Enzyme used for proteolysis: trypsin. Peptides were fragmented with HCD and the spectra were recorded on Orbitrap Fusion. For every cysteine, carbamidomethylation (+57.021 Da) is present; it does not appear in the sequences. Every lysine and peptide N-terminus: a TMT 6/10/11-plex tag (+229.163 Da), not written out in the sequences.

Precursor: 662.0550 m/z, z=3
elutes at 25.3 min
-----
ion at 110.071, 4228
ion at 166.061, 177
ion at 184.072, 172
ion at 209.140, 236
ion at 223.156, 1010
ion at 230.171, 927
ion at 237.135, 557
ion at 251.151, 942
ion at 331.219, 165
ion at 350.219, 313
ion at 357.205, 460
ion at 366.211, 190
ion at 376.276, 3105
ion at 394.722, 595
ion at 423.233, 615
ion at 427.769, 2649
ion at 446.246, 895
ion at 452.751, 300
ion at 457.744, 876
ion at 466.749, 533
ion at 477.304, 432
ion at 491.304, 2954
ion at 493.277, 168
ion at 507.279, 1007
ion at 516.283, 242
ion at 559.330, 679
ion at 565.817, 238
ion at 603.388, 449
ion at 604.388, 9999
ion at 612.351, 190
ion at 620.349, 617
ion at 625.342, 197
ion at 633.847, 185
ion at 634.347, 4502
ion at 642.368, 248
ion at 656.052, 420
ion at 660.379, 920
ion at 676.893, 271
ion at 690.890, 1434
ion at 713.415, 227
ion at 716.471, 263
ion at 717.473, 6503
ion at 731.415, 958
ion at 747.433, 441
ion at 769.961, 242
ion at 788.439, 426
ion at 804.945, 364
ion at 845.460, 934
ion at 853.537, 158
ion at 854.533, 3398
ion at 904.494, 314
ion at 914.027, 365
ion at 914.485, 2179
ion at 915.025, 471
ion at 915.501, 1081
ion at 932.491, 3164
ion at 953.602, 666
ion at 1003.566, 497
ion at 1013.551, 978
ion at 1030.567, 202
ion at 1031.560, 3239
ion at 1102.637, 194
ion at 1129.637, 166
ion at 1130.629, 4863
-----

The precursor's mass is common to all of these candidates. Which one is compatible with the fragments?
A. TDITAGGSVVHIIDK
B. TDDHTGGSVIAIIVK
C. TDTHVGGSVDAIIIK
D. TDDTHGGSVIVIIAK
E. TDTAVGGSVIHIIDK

TDITAGGSVVHIIDK, option A. How many b and y ions does each candidate match? 24 for A, 5 for B, 5 for C, 5 for D and 14 for E.

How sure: confident
Fragment assignments: 376.276 -> y1, 491.304 -> y2, 604.388 -> y3, 717.473 -> y4, 854.533 -> y5, 427.769 -> y5 2+, 953.602 -> y6, 477.304 -> y6 2+, 713.415 -> y12 2+, 769.961 -> y13 2+, 331.219 -> b1, 446.246 -> b2, 559.330 -> b3, 660.379 -> b4, 731.415 -> b5, 788.439 -> b6, 845.460 -> b7, 932.491 -> b8, 1031.560 -> b9, 1130.629 -> b10, 634.347 -> b11 2+, 690.890 -> b12 2+, 747.433 -> b13 2+, 804.945 -> b14 2+, 642.368 -> b4-H2O, 914.485 -> b8-H2O, 1013.551 -> b9-H2O, 625.342 -> b11-H2O 2+, 904.494 -> a8, 1003.566 -> a9, 1102.637 -> a10, 656.052 -> precursor-H2O 3+, 209.140 -> int VH-CO, 223.156 -> int HI-CO, 237.135 -> int VH, 251.151 -> int HI, 350.219 -> int VHI, 423.233 -> int SVVH, 110.071 -> immonium H, 230.171 -> tag ion